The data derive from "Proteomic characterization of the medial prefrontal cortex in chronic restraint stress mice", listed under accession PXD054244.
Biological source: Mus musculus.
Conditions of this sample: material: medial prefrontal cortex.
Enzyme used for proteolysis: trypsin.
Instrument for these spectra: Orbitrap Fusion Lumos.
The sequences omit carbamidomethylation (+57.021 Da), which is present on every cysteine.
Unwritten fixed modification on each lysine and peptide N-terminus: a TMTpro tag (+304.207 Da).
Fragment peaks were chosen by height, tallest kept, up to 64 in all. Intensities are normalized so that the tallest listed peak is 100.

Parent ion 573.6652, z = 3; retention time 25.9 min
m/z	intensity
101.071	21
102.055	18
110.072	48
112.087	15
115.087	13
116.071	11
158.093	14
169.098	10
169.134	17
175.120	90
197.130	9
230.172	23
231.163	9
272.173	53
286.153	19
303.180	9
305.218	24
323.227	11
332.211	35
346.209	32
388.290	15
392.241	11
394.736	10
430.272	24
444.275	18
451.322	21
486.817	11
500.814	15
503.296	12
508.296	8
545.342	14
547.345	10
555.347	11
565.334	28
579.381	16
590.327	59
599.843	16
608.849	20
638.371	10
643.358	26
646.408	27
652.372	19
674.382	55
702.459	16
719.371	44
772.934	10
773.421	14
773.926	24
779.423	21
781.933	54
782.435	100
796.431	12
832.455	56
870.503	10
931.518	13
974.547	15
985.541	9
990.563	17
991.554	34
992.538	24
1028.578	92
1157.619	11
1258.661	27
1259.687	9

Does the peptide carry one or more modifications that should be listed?
Negative.

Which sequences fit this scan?
RTEPVLESSLQR
Confidence: 0.99

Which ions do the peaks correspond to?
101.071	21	Q immonium
102.055	18	E immonium
110.072	48	?
112.087	15	R-NH3 immonium
115.087	13	?
116.071	11	?
158.093	14	y1-NH3
169.098	10	?
169.134	17	int. PV-CO
175.120	90	y1
197.130	9	int. PV
230.172	23	?
231.163	9	b1++
272.173	53	?
286.153	19	y2-NH3
303.180	9	y2
305.218	24	intact tag
323.227	11	?
332.211	35	?
346.209	32	b3++
388.290	15	?
392.241	11	?
394.736	10	b4++
430.272	24	?
444.275	18	b5++
451.322	21	?
486.817	11	?
500.814	15	b6++
503.296	12	y4
508.296	8	?
545.342	14	b2-NH3
547.345	10	?
555.347	11	?
565.334	28	b7++
579.381	16	?
590.327	59	y5
599.843	16	b8-H2O++
608.849	20	b8++
638.371	10	?
643.358	26	b9-H2O++
646.408	27	?
652.372	19	b9++
674.382	55	b3-NH3
702.459	16	?
719.371	44	y6
772.934	10	b11++
773.421	14	?
773.926	24	?
779.423	21	?
781.933	54	?
782.435	100	?
796.431	12	?
832.455	56	y7
870.503	10	b5-NH3
931.518	13	y8
974.547	15	?
985.541	9	?
990.563	17	?
991.554	34	?
992.538	24	?
1028.578	92	y9
1157.619	11	y10
1258.661	27	y11
1259.687	9	?

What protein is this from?
Traf2 and NCK-interacting protein kinase (Tnik, P83510), residues 684 to 695.

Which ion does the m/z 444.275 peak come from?
The ion at m/z 444.275 is b5++, corresponding to the first 5 residues (RTEPV), charge 2+.

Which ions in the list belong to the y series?
y1, y2, y4, y5, y6, y7, y8, y9, y10 and y11.